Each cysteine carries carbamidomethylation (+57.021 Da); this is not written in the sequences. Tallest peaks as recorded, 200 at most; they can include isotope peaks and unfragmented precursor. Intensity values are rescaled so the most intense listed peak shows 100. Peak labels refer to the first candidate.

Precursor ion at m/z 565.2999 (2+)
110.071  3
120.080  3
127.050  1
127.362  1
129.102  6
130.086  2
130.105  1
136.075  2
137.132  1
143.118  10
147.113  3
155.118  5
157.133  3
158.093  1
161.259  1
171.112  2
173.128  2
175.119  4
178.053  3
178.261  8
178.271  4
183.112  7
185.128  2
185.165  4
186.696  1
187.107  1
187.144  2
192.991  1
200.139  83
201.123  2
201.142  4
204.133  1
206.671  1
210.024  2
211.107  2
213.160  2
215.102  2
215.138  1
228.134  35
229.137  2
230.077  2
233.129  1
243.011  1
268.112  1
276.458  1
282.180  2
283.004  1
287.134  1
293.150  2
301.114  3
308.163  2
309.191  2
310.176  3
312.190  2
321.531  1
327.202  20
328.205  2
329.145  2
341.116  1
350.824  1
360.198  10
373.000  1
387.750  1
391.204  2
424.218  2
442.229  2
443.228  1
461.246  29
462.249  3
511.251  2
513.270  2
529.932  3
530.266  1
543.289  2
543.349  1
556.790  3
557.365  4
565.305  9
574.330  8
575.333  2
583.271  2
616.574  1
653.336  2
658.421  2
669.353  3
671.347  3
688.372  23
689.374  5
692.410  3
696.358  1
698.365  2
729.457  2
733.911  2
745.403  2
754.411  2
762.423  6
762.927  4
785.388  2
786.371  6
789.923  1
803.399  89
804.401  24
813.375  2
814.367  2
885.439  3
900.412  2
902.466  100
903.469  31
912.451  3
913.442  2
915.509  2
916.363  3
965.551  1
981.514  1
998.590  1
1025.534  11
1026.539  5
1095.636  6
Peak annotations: 902.466 is y8; 803.399 is y7; 200.139 is a2; 228.134 is b2; 903.469 is y8 iso1; 461.246 is y4; 804.401 is y7 iso1; 688.372 is y6; 327.202 is b3; 360.198 is y3; 574.330 is y5; 786.371 is y7-NH3; 689.374 is y6 iso1; 175.119 is y1; 185.165 is int(LV-CO); 201.142 is a2 iso1; 885.439 is y8-NH3; 462.249 is y4 iso1; 310.176 is b3-NH3; 556.790 is prec-NH3^2; 671.347 is y6-NH3; 669.353 is b6; 213.160 is int(LV); 442.229 is b4; 215.102 is int(VD); 230.077 is int(DN); 309.191 is b3-H2O; 187.144 is int(IT-CO); 329.145 is int(VDN); 785.388 is y7-H2O; 211.107 is b2-NH3; 328.205 is b3 iso1; 229.137 is b2 iso1; 575.333 is y5 iso1; 424.218 is b4-H2O; 287.134 is int(TGQ); 187.107 is int(VD-CO); 215.138 is int(IT); 158.093 is y1-NH3
Potential peptides:
1. NLVDNITGQR (99%)
Formula: C46H80N16O17
Intensity explained: 73%
From protein: Plectin (PLEC, A0A8I5N612)
Neutral mass: 1128.585 Da

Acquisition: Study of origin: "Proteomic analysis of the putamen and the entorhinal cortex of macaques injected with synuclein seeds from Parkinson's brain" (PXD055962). Sample conditions: organism: Papio (baboon). enzyme=trypsin. Acquisition details: instrument Orbitrap Fusion Lumos, fragmentation HCD.